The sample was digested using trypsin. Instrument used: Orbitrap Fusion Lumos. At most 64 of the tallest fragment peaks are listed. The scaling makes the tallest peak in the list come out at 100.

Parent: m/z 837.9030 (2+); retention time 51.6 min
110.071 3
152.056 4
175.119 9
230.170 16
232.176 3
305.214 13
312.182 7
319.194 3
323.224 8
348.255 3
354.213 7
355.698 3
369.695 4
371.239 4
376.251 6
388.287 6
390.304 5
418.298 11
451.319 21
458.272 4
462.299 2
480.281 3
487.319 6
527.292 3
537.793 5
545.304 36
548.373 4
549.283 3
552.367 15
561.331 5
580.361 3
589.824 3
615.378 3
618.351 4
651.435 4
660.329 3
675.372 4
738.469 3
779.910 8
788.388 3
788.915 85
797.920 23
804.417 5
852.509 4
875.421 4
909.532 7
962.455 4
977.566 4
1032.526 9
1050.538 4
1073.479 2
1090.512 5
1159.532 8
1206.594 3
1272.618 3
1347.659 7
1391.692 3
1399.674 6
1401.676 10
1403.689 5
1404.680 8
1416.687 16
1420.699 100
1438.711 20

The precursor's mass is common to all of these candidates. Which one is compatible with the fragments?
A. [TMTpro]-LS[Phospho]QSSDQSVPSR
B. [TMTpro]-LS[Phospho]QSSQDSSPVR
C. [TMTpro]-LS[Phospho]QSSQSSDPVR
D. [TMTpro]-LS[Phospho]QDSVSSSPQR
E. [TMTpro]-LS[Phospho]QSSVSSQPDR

Candidate B.

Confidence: 99%
Marked peaks:
* 175.119 = y1
* 371.239 = y3
* 458.272 = y4
* 545.304 = y5
* 660.329 = y6
* 788.388 = y7
* 875.421 = y8
* 962.455 = y9
* 1090.512 = y10
* 418.298 = b1
* 354.213 = y3-17
* 527.292 = y5-18
* 1073.479 = y10-17
* 1159.532 = y11-98
* 487.319 = b2-98
* 615.378 = b3-98
* 1032.526 = b7-98
* 1206.594 = b9-98
* 390.304 = a1
* 788.915 = precursor-98^2
* 305.214 = cleaved tag